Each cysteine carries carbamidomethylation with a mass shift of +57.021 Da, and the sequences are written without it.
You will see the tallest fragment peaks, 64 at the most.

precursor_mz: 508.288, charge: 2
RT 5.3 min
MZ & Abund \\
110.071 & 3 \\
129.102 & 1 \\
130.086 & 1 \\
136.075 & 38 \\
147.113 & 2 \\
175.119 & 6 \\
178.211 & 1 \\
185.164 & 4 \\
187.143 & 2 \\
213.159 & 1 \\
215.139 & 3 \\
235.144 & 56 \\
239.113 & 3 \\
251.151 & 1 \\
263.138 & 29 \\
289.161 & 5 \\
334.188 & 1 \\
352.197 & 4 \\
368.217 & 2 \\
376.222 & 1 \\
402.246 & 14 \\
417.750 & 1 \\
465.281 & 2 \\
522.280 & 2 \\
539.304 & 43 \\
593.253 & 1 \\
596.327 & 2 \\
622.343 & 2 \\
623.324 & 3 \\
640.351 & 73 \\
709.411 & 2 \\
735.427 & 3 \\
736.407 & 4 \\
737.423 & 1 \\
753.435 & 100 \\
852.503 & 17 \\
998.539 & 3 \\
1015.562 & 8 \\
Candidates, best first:
1. YVITHLNR [near certain, 99%]
Modified residues: none
Formula: C46H74N14O12
Explained intensity: 97%
Cleavages seen: 7 of 7
Precursor neutral mass: 1014.561 Da
Order taken from the database: none
What each peak is: 175.119: y1 | 289.161: y2 | 402.246: y3 | 539.304: y4 | 640.351: y5 | 753.435: y6 | 852.503: y7 | 263.138: b2 | 376.222: b3 | 522.280: y4-NH3 | 622.343: y5-H2O | 623.324: y5-NH3 | 735.427: y6-H2O | 736.407: y6-NH3 | 368.217: y6-H2O²⁺ | 417.750: y7-H2O²⁺ | 235.144: a2 | 1015.562: precursor | 185.164: int(VI-CO) | 187.143: int(IT-CO) | 213.159: int(VI) | 215.139: int(IT) | 239.113: int(TH) | 251.151: int(HL) | 334.188: int(ITH-H2O) | 352.197: int(ITH) | 465.281: int(ITHL) | 110.071: imm(H) | 136.075: imm(Y)

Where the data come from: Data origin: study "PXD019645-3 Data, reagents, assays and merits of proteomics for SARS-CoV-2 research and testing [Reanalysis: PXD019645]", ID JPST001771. Experimental condition: material: cells. The proteins had been digested by trypsin. The peptides were measured on Orbitrap Fusion Lumos.